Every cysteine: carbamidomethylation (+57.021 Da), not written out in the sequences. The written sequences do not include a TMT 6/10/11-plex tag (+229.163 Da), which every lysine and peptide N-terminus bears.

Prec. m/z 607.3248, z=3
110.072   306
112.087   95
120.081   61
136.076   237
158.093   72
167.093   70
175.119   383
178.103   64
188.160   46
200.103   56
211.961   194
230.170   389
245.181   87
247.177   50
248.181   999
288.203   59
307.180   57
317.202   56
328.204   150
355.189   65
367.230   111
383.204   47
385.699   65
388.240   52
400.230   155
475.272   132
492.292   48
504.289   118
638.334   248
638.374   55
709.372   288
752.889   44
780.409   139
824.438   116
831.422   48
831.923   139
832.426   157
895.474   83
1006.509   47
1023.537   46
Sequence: SASYAAQAGEVRPQR (confidence 99%)
PTMs: only the fixed ones; Molecular formula: C74[13C]4H127N24[15N]O25; Monoisotopic mass: 1818.9539 Da; Explained intensity: 50%; Cleavages seen: 9 of 14; Source protein: Uncharacterized protein (Synpcc7942_2281, Q31KV8); Residues: 262-276; Species: Synechococcus elongatus
Fragment annotation: y1 = 175.119, y3 = 400.230, y5++ = 328.204, b1 = 317.202, b2 = 388.240, b3 = 475.272, b4 = 638.334, b5 = 709.372, b6 = 780.409, y1-NH3 = 158.093, y3-NH3 = 383.204, y5-NH3 = 638.374, y7-NH3 = 824.438, y8-NH3 = 895.474, y9-NH3 = 1023.537, internal AQ = 200.103, immonium R-NH3 = 112.087, immonium Y = 136.076, cleaved tag = 230.170

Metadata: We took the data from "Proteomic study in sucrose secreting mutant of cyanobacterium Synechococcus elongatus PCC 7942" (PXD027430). The sample under study is from Synechococcus elongatus PCC 7942 = FACHB-805. Protein pellets digested with trypsin in ammonium bicarbonate/trifluoroethanol after TCEP/iodoacetamide; C18 StageTip cleanup; TMT labelling, pooled, SepPak cleanup; nanoLC C18 125 min gradient; Q Exactive HF-X, top-10 HCD. Proteolytic enzyme: trypsin.